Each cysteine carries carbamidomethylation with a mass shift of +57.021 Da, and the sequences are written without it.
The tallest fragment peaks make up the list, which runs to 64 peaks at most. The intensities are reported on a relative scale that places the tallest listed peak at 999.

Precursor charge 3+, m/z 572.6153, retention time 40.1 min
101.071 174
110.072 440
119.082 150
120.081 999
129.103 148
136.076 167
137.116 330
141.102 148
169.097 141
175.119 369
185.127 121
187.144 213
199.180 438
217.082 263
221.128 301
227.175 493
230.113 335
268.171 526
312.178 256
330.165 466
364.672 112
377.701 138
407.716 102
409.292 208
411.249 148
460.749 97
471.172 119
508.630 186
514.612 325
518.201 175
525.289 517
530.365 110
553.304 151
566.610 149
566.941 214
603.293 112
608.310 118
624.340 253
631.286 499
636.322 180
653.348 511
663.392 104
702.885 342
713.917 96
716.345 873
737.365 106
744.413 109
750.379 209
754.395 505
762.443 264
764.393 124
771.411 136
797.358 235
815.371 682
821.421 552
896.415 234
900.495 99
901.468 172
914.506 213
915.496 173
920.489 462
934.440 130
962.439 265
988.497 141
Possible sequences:
1. MDRDLPSFTQNVHR - 0.99
Modifications: none | Elemental formula: C72H114N24O23S | Error: +1.8 ppm | Protein match: Exportin-6 (XPO6, Q96QU8) | Residues: 1090-1103 | Protein's organism: Homo sapiens | Measured neutral mass: 1714.824 Da | Order taken from the database: M1-D4
Assigned peaks:
101.071 174 imm(Q)
110.072 440 imm(H)
119.082 150 ?
120.081 999 imm(F)
129.103 148 ?
136.076 167 ?
137.116 330 ?
141.102 148 ?
169.097 141 ?
175.119 369 y_1
185.127 121 ?
187.144 213 ?
199.180 438 ?
217.082 263 ?
221.128 301 ?
227.175 493 ?
230.113 335 ?
268.171 526 ?
312.178 256 y_2
330.165 466 ?
364.672 112 b_6++
377.701 138 y_6++
407.716 102 ?
409.292 208 ?
411.249 148 y_3
460.749 97 ?
471.172 119 ?
508.630 186 ?
514.612 325 ?
518.201 175 b_4
525.289 517 y_4
530.365 110 ?
553.304 151 ?
566.610 149 precursor-H2O+++
566.941 214 precursor-NH3+++
603.293 112 a_5
608.310 118 ?
624.340 253 ?
631.286 499 b_5
636.322 180 y_5-NH3
653.348 511 y_5
663.392 104 ?
702.885 342 ?
713.917 96 ?
716.345 873 ?
737.365 106 y_6-NH3
744.413 109 ?
750.379 209 ?
754.395 505 y_6
762.443 264 ?
764.393 124 ?
771.411 136 ?
797.358 235 b_7-H2O
815.371 682 b_7
821.421 552 ?
896.415 234 ?
900.495 99 ?
901.468 172 y_7
914.506 213 ?
915.496 173 ?
920.489 462 ?
934.440 130 a_8
962.439 265 b_8
988.497 141 y_8

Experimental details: The sample under study is from Homo sapiens. Conditions of this sample: extract: whole proteome; method: triplex SILAC (light/medium/heavy), basic reversed-phase fractionation, Q Exactive; silac mix: light DMSO, medium lenalidomide 1 uM, heavy lenalidomide 10 uM; fraction: 03. The proteins were cleaved with trypsin. The method of fragmentation was HCD.